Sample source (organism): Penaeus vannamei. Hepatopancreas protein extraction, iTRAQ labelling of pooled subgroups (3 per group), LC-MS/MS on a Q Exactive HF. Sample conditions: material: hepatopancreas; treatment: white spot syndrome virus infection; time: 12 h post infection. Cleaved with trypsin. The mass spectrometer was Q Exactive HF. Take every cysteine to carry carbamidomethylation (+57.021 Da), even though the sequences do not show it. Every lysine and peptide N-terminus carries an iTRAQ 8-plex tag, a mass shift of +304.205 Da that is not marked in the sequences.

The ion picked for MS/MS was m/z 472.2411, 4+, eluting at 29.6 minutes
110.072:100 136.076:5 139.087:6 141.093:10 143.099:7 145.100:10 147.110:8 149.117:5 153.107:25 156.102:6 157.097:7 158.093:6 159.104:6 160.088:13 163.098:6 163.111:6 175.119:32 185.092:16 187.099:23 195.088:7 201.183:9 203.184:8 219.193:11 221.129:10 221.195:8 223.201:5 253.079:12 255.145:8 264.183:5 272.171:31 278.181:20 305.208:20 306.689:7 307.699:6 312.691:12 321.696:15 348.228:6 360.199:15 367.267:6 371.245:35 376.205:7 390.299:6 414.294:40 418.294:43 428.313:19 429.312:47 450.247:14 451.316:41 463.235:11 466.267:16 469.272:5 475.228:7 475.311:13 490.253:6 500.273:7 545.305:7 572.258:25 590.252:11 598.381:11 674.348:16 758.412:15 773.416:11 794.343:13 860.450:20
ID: IGHEITHGFDDQGR 99%
Modifications: only the fixed ones; Formula: C74[13C]7H124N25[15N]O26; Error: -1.7 ppm; Intensity explained: 27%; Backbone bonds with an ion: 8 of 13; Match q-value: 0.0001; Taxon: Penaeus vannamei; Termini: one end was not made by the enzyme; Order not shown by the fragments: E4-H7, G8-F9, Q12-G13
Marked peaks: 110.072 = immonium H, 158.093 = y1-NH3, 175.119 = y1, 306.689 = b3^2, 360.199 = y3, 390.299 = a1, 418.294 = b1, 469.272 = b6-H2O^2, 475.228 = y4, 475.311 = b2, 590.252 = y5, 794.343 = y7